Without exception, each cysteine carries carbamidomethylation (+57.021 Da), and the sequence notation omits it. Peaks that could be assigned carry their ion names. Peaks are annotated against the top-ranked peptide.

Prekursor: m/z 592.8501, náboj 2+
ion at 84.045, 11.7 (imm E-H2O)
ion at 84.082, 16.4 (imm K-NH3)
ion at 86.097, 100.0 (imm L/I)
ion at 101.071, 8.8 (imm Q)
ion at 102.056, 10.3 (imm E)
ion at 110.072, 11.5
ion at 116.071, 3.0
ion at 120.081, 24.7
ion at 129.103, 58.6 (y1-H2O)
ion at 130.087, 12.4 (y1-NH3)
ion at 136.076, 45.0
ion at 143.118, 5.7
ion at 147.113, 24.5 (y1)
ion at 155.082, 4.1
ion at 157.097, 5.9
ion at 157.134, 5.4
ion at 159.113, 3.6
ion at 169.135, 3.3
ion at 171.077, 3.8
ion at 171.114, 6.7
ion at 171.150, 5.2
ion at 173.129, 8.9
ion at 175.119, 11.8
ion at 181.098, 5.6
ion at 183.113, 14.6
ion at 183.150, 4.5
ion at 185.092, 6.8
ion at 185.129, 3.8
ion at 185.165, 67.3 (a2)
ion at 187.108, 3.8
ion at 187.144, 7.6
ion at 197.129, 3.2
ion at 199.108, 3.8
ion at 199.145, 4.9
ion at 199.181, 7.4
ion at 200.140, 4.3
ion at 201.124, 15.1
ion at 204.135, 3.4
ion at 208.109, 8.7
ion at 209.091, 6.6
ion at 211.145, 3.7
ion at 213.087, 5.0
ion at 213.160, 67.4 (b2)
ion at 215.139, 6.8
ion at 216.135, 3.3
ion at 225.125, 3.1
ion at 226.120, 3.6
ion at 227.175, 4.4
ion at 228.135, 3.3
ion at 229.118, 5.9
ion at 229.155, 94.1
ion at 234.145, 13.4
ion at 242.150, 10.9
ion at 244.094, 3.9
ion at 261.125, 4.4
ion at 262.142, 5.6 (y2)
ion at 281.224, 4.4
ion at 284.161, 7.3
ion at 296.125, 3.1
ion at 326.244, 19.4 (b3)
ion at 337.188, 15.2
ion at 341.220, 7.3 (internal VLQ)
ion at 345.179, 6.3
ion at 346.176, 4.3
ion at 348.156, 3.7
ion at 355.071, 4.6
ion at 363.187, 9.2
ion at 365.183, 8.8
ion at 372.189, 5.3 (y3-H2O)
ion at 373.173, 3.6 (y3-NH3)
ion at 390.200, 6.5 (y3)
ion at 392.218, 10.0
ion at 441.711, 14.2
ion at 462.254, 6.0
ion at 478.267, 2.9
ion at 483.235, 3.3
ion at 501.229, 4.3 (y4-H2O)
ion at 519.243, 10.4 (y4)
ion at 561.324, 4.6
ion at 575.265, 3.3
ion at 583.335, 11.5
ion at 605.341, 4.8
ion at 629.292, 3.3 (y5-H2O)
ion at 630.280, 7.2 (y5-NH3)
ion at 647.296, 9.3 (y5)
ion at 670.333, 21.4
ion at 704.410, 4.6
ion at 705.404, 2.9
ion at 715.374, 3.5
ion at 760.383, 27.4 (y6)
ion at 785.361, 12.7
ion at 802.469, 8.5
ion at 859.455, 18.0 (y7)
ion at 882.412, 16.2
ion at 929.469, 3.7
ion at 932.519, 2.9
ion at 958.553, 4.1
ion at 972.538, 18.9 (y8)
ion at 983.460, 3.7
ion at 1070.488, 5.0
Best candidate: VLLVLQEQDK
Reliability: 99%
Next best: none found
Mods: none; Formula: C53H93N13O17; Precursor error: +3.7 ppm; Bonds covered: 8 of 9; Source protein: Glutathione S-transferase kappa 1 (gstk-1, Q09652); Taxon: Caenorhabditis elegans; Precursor neutral mass: 1183.686 Da

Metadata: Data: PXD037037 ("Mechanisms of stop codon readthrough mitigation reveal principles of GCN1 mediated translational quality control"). The study covers Caenorhabditis elegans and Homo sapiens. Digestion enzyme: trypsin. Instrument: Q Exactive HF, HCD.